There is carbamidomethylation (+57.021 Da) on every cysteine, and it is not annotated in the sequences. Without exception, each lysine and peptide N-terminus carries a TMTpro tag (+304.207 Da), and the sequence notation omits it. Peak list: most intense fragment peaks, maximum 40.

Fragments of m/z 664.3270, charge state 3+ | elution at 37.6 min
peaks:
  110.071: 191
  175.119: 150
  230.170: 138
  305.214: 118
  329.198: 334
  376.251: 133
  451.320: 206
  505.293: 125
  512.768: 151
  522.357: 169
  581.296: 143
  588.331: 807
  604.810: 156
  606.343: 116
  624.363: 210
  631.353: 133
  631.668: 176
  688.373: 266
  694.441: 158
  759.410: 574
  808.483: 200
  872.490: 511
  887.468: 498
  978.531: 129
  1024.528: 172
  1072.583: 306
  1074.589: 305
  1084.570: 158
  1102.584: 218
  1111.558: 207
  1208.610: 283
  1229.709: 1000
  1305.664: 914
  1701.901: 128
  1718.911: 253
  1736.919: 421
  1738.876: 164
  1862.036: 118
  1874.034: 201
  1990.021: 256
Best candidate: AET(ph)PPSHQAGTQLNR
Match confidence: firm, 99%
Molecular formula: C74[13C]7H133N24[15N]2O30P; Monoisotopic mass: 1989.9594 Da; Mass error: -0.1 ppm; Bonds covered: 11 of 14; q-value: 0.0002; Measured neutral mass: 1989.959 Da; Residues whose order the peaks leave open: T11-N14
Identified fragments: 110.071 = H immonium, 175.119 = y1, 305.214 = cleaved tag, 376.251 = b1, 505.293 = b2, 512.768 = y9^2, 588.331 = b3-H3PO4, 604.810 = y11^2, 631.353 = y5, 631.668 = precursor-H3PO4^3, 688.373 = y6, 759.410 = y7, 887.468 = y8, 1024.528 = y9, 1111.558 = y10, 1208.610 = y11, 1305.664 = y12

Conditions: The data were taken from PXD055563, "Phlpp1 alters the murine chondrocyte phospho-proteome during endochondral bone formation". Derived from Mus musculus. Proteins were subjected to digestion with trypsin. Mass spectrometer: Orbitrap Fusion Lumos.